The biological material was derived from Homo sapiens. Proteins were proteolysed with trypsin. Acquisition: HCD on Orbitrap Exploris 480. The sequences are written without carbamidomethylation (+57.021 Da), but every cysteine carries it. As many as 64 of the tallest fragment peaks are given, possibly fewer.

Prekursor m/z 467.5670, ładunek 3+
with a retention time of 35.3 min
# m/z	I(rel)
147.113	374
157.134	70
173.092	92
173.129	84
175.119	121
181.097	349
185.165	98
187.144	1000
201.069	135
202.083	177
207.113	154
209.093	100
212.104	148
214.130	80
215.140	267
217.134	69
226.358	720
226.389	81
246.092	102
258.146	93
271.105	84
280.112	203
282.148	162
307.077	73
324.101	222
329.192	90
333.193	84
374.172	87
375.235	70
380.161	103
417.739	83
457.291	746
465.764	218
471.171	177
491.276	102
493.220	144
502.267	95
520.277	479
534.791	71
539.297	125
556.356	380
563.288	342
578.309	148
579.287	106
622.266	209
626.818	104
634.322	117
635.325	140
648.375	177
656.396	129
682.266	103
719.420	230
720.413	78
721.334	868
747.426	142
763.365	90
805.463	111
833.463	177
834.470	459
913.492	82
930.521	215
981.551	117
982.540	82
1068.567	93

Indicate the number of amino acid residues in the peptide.
The peptide has 12 residues.

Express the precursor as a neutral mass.
1399.679 Da, the result of (m/z minus 1.00728) times 3.

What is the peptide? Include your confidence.
  MNSSFSVKPFEK, probability 99%

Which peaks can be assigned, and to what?
147.113 -> y1 | 246.092 -> b2 | 258.146 -> y2-H2O | 374.172 -> internal PFE | 417.739 -> y7²⁺ | 491.276 -> y8²⁺ | 502.267 -> y4-H2O | 520.277 -> y4 | 534.791 -> y9²⁺ | 578.309 -> y10²⁺ | 626.818 -> y11-NH3²⁺ | 635.325 -> y11²⁺ | 648.375 -> y5 | 747.426 -> y6 | 834.470 -> y7 | 981.551 -> y8 | 1068.567 -> y9

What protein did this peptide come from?
C-myc promoter-binding protein (DENND4A, Q7Z401), residues 1149 to 1160.

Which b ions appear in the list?
b2.

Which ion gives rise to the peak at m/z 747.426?
m/z 747.426 is identified as y6, representing the last 6 residues (VKPFEK), charge 1+.

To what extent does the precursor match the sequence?
-1.0 ppm, based on a calculated m/z of 467.5675.